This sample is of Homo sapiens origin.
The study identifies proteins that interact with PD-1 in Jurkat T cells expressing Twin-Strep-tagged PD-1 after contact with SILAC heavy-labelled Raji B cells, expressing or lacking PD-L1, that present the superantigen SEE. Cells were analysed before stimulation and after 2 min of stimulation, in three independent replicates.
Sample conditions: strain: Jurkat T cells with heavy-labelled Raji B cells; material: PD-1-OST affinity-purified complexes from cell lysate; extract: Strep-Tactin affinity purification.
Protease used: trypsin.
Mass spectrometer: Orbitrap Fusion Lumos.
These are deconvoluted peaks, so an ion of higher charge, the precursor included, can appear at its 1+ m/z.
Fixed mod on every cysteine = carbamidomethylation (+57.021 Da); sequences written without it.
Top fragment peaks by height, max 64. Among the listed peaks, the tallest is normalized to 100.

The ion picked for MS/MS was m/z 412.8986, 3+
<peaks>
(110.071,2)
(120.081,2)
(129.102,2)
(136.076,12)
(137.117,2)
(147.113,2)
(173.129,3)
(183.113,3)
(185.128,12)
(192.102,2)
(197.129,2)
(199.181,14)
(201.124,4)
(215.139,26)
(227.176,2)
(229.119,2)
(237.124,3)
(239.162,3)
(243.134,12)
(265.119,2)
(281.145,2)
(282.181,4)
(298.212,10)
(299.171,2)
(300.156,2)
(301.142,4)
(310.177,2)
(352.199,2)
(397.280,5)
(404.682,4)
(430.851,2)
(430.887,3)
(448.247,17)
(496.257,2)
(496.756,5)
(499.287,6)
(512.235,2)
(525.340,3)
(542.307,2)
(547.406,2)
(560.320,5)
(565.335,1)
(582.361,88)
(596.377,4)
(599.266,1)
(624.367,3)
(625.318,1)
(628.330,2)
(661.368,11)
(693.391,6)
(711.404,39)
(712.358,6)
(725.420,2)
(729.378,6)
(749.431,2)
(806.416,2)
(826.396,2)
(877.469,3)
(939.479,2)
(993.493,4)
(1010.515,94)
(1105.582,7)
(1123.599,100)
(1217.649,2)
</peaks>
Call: LIDR(+10)TESLNR(+10) [almost certain, 99%]
Formula: C38[13C]12H89N9[15N]8O18
Intensity explained: 50%
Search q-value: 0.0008
Protein's organism: Homo sapiens
Residues the ladder does not order: S7-L8
Fragment ions: y1 (185.128); y2 (299.171); y4 (499.287); y5 (628.330); y6 (729.378); y7 2+ (448.247); y8 (1010.515); y9 (1123.599); b2 (227.176); y6-NH3 (712.358); y7-H2O (877.469); y8-NH3 (993.493); y8-H2O 2+ (496.756); y9-H2O (1105.582); a2 (199.181); int(SL-CO) (173.129); int(SL-H2O) (183.113); int(SL) (201.124); int(ID) (229.119); int(DR(+10)TE) (512.235)